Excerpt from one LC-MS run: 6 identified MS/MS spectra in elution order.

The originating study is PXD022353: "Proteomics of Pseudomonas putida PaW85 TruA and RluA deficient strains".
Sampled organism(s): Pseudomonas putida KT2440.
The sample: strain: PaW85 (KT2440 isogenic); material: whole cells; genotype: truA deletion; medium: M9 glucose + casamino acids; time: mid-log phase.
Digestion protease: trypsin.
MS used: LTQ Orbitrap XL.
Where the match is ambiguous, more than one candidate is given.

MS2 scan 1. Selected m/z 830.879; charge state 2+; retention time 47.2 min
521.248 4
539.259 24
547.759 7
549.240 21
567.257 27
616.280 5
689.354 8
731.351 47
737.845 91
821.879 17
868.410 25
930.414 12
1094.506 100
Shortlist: {"ADVGSHPEHPEIC(cam)GR": "90%"}
Calculated monoisotopic mass: 1659.7424 Da
Source protein: Isoleucine--tRNA ligase (ileS, Q88Q92)
Fragment annotation: 731.351 is y(6) | 868.410 is y(7) +H | 1094.506 is y(9) +PE | 547.759 is y(9) 2+ | 616.280 is y(10) 2+ +H | 737.845 is y(13) 2+ +VGS | 567.257 is b(6) | 930.414 is b(9) +PEH | 549.240 is b(6)-H2O | 539.259 is a(6) | 821.879 is precursor-H2O 2+

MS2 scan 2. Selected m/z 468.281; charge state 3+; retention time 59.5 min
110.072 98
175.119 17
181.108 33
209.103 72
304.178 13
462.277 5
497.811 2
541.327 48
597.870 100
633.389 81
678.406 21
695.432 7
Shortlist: {"HAISTVVPARPVR": "99%"}
Calculated monoisotopic mass: 1401.8205 Da
Source protein: RNA-binding protein Hfq (hfq, Q88DD3)
Fragment annotation: 175.119 is y(1) +R | 695.432 is y(6) | 497.811 is y(9) 2+ +TVV | 541.327 is y(10) 2+ +S | 597.870 is y(11) 2+ +I | 633.389 is y(12) 2+ +A | 209.103 is b(2) +HA | 678.406 is y(6)-NH3 | 304.178 is b(3)-H2O | 181.108 is a(2) | 462.277 is precursor-H2O 3+ | 110.072 is imm. H

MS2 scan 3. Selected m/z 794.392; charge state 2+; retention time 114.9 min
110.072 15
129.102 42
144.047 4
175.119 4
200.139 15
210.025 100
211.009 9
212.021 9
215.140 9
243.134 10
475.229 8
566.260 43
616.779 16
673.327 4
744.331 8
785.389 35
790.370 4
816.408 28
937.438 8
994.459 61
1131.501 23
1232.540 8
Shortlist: {"ELLTHGFTVDENGR": "99%"}
Calculated monoisotopic mass: 1586.7689 Da
Source protein: Isoleucine--tRNA ligase (ileS, Q88Q92)
Fragment annotation: 175.119 is y(1) +R | 475.229 is y(4) +ENG | 790.370 is y(7) +TVD | 937.438 is y(8) +F | 994.459 is y(9) +G | 566.260 is y(10) 2+ +H | 673.327 is y(12) 2+ +LT | 243.134 is b(2) +EL | 215.140 is a(2) | 785.389 is precursor-H2O 2+ | 110.072 is imm. H

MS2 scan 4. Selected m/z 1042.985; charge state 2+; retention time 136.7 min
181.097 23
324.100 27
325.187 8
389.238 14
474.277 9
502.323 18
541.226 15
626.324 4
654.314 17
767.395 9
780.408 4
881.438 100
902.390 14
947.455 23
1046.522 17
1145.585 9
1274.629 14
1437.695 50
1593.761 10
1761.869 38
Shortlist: {"YC(cam)PAGVYEVVTQEDGNKR": "90%"}
Calculated monoisotopic mass: 2083.9633 Da
Source protein: Electron transfer flavoprotein-ubiquinone oxidoreductase (PP_4203, Q88F95)
Fragment annotation: 474.277 is y(4) | 947.455 is y(8) | 1046.522 is y(9) +V | 1145.585 is y(10) +V | 1274.629 is y(11) +E | 1437.695 is y(12) +Y | 1761.869 is y(16) | 881.438 is y(16) 2+ | 324.100 is b(2) +YC(cam) | 325.187 is int. PAGV

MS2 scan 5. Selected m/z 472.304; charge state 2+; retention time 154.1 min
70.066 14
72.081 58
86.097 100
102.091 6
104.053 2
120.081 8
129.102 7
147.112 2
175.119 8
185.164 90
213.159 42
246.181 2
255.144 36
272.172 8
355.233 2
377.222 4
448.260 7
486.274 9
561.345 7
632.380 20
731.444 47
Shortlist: {"LVVALAMVK": "99%"}
Calculated monoisotopic mass: 942.5936 Da
Source protein: Aspartate ammonia-lyase (aspA, Q88C45)
Fragment annotation: 147.112 is y(1) +K | 246.181 is y(2) +V | 377.222 is y(3) +M | 448.260 is y(4) +A | 561.345 is y(5) +L | 632.380 is y(6) +A | 731.444 is y(7) +V | 213.159 is b(2) +LV | 129.102 is y(1)-H2O | 185.164 is a(2) | 355.233 is int. VALA | 72.081 is imm. V | 86.097 is imm. L/I | 104.053 is imm. M

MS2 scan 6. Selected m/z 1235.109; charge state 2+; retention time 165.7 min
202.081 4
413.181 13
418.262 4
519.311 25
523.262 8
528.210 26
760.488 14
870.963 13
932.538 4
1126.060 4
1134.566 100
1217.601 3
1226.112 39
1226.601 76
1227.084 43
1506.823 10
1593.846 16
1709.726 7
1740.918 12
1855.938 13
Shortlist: {"SNPWEDFSGQFNKGDKITGTIK": "90%"}
Calculated monoisotopic mass: 2468.1972 Da
Source protein: 30S ribosomal protein S1 (rpsA, Q88M03)
Fragment annotation: 418.262 is y(4) | 519.311 is y(5) +T | 760.488 is y(7) +KI | 932.538 is y(9) +GD | 1506.823 is y(14) | 1593.846 is y(15) +S | 1740.918 is y(16) +F | 870.963 is y(16) 2+ | 1855.938 is y(17) +D | 1134.566 is y(20) 2+ +PWE | 202.081 is b(2) +SN | 1709.726 is b(15) | 1126.060 is y(20)-NH3 2+ | 1226.112 is precursor-H2O 2+ | 1226.601 is precursor-NH3 2+ | 413.181 is int. PWE